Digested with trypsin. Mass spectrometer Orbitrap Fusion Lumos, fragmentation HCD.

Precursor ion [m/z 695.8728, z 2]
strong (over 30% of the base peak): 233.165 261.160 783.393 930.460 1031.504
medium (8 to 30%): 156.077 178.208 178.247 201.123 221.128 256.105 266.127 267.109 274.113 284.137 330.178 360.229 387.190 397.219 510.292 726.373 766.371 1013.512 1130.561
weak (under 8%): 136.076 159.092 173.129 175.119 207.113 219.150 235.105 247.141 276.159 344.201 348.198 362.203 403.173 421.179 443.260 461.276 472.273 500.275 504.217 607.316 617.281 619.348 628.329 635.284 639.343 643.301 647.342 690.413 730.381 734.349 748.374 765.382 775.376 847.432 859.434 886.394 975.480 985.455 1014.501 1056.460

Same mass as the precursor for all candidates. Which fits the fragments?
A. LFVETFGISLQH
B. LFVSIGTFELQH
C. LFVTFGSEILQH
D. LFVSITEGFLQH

LFVTFGSEILQH, option C. The matched b and y ions number 6 for A, 6 for B, 11 for C and 6 for D.

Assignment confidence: almost certain, 99%
Peak assignments: 261.160 b2; 233.165 a2; 783.393 y7; 1031.504 y9; 930.460 y8; 397.219 y3; 156.077 y1; 267.109 y2-NH3; 284.137 y2; 201.123 internal-VT; 266.127 y2-H2O; 360.229 b3; 726.373 y6; 1013.512 y9-H2O; 766.371 y7-NH3; 387.190 internal-GSEI; 765.382 y7-H2O; 443.260 b4-H2O; 173.129 internal-VT-CO; 219.150 internal-FV-CO; 639.343 y5; 461.276 b4; 1014.501 y9-NH3; 247.141 internal-FV